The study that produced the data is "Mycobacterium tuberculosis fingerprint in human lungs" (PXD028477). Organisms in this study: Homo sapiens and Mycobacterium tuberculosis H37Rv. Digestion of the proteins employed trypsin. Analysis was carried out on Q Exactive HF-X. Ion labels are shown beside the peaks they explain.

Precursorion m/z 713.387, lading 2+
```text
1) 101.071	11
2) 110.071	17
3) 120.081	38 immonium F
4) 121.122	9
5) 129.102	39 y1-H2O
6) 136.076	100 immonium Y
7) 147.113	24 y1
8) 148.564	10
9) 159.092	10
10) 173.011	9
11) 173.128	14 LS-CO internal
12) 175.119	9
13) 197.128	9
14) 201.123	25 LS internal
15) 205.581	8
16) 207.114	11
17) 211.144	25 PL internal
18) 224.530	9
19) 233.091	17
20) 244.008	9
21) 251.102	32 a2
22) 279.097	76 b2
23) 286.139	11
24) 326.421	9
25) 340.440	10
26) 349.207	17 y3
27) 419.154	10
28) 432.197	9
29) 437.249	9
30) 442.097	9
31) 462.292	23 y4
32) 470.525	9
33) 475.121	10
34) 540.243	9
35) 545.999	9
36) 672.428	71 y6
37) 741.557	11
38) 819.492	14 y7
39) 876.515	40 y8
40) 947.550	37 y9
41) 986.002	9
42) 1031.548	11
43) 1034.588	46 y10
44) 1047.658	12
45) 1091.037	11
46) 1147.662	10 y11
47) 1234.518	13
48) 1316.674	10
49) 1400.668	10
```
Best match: YDLSAGFPLLTTK
Assignment confidence: 0.99
Alternatives: nothing close
Intensity explained: 66%
Cleavages seen: 9 of 12
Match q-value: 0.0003
Organism: Mycobacterium tuberculosis
Measured neutral mass: 1424.759 Da